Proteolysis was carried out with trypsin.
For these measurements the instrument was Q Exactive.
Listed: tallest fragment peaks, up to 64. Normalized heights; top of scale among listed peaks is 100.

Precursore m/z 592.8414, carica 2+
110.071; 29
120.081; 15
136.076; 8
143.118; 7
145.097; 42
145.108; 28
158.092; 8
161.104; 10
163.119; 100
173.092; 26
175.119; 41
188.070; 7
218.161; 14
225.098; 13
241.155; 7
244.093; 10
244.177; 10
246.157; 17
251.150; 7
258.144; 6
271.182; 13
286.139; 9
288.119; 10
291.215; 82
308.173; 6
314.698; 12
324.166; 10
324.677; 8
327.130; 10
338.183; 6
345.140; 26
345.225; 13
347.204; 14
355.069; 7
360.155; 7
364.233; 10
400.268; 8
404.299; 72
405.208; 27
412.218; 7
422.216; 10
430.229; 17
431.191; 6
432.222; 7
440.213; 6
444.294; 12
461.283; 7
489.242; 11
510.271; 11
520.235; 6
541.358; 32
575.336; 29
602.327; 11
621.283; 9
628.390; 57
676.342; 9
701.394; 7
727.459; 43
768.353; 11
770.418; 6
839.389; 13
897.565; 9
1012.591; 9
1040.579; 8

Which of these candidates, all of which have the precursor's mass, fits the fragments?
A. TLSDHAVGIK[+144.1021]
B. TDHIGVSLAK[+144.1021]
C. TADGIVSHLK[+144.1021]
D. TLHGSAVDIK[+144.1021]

C

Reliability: 99%
Ion assignments: 110.071 = Imm-H, 145.097 = a2, 145.108 = tag ion, 173.092 = b2, 225.098 = int. SH, 244.093 = int. ADG, 251.150 = int. HL, 286.139 = int. DGI, 288.119 = b3, 291.215 = y1, 324.166 = int. VSH, 327.130 = b4-H2O, 338.183 = int. SHL, 345.140 = b4, 364.233 = y5++, 404.299 = y2, 440.213 = b5-H2O, 541.358 = y3, 628.390 = y4, 727.459 = y5, 897.565 = y7, 1012.591 = y8